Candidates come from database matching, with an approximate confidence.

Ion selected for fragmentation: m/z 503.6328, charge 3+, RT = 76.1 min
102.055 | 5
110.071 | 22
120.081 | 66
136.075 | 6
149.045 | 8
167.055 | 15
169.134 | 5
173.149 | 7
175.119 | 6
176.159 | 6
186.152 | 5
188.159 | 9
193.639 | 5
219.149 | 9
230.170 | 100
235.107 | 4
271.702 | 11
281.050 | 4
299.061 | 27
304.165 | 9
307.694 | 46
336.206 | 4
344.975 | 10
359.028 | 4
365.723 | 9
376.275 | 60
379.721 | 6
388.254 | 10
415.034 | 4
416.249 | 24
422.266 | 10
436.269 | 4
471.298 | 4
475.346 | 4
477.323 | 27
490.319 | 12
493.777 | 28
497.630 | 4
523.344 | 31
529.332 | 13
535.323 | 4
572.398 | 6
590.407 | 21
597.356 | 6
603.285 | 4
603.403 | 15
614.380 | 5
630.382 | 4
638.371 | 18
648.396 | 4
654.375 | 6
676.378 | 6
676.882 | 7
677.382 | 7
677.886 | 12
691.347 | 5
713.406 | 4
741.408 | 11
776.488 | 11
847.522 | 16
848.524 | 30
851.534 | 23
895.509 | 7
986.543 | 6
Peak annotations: 376.275 y1 +K(+229.16); 523.344 y2 +F; 638.371 y3 +D; 895.509 y6 +GSL; 193.639 b1 2+ +(+229.16)-R; 614.380 b3 +LD; 307.694 b3 2+; 336.206 b4 2+ +G; 379.721 b5 2+ +S; 986.543 b7 +LD; 493.777 b7 2+; 597.356 b3-NH3; 654.375 b4-NH3; 741.408 b5-NH3; 497.630 precursor-H2O 3+; 120.081 F immonium; 230.170 cleaved tag
Best match: (+229.16)-RLDGSLDFK(+229.16)
Confidence: firm
Lower-ranked matches: none close
Modified residues: a TMT 6/10/11-plex tag on the N-terminus and a TMT 6/10/11-plex tag on K9 | Elemental formula: C62[13C]8H115N15[15N]2O19 | Theoretical neutral mass: 1507.8764 Da | Precursor mass error: +0.1 ppm | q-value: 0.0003 | Protein's organism: Canis lupus | Residues the ladder does not order: L2-D3

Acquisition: The sample under study is from Canis lupus familiaris. Sample conditions: material: cerebrospinal fluid. Proteins were cut into peptides with trypsin. Mass spectrometer used: Q Exactive Plus.